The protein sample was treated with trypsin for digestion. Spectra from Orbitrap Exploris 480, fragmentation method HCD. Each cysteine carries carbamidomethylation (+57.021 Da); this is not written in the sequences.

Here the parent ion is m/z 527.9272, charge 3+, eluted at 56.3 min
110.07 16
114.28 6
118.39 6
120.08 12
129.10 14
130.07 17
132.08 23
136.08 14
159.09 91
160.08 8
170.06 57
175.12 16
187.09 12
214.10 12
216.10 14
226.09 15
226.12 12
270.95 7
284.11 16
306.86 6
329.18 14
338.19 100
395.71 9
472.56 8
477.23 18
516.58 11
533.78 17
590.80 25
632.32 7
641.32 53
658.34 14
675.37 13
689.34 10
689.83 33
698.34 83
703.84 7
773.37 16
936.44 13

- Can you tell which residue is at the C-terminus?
  R (arginine).

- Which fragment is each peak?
  Y immonium = 136.08, W immonium = 159.09, y1 = 175.12, NT internal = 216.10, b2-NH3 = 284.11, y5-H2O^2+ = 329.18, y5^2+ = 338.19, y6^2+ = 395.71, y7^2+ = 477.23, y8^2+ = 533.78, y9^2+ = 590.80, y10-H2O^2+ = 632.32, y10^2+ = 641.32, y5-NH3 = 658.34, y5 = 675.37, y11-H2O^2+ = 689.34, y11-NH3^2+ = 689.83, y11^2+ = 698.34, y6-NH3 = 773.37, y7-NH3 = 936.44

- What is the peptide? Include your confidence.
  WNTNLYDGTWRR
Probability correct: 99%

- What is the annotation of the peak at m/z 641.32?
  m/z 641.32: y10^2+, the last 10 residues (TNLYDGTWRR), charge 2+.

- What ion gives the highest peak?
  The peak at m/z 338.19 is the ion y5^2+, which here means the last 5 residues (GTWRR), charge 2+.